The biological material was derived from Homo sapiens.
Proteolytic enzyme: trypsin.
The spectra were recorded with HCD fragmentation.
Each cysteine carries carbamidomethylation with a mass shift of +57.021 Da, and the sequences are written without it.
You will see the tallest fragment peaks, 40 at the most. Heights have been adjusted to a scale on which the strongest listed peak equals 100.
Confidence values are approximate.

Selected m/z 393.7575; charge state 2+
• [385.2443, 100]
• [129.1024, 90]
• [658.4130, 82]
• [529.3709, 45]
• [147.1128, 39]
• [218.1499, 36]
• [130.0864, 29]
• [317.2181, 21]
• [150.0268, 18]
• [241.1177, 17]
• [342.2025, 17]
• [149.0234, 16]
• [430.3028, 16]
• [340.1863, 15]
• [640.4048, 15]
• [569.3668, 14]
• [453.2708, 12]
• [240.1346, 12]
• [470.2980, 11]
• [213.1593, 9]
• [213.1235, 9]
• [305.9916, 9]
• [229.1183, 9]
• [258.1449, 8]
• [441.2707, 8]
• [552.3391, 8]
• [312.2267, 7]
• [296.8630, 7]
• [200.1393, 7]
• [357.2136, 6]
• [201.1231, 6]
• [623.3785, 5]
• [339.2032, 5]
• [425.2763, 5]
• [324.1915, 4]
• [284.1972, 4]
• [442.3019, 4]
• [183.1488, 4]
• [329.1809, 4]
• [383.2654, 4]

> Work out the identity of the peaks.
129.10 [y1-H2O]; 130.09 [y1-NH3]; 147.11 [y1]; 200.14 [y2-H2O]; 201.12 [y2-NH3]; 213.16 [internal-VI]; 218.15 [y2]; 229.12 [internal-EV]; 240.13 [b2-H2O]; 241.12 [b2-NH3]; 258.14 [b2]; 284.20 [internal-IVA]; 312.23 [internal-VIV]; 317.22 [y3]; 324.19 [internal-EVI-H2O]; 339.20 [b3-H2O]; 340.19 [b3-NH3]; 342.20 [internal-EVI]; 357.21 [b3]; 383.27 [internal-VIVA]; 385.24 [prec-NH3^2]; 430.30 [y4]; 441.27 [internal-EVIV]; 442.30 [a4]; 453.27 [b4-NH3]; 470.30 [b4]; 529.37 [y5]; 552.34 [b5-NH3]; 569.37 [b5]; 623.38 [b6-NH3]; 640.40 [b6]; 658.41 [y6]

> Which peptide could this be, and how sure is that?
KEVIVAK, 99%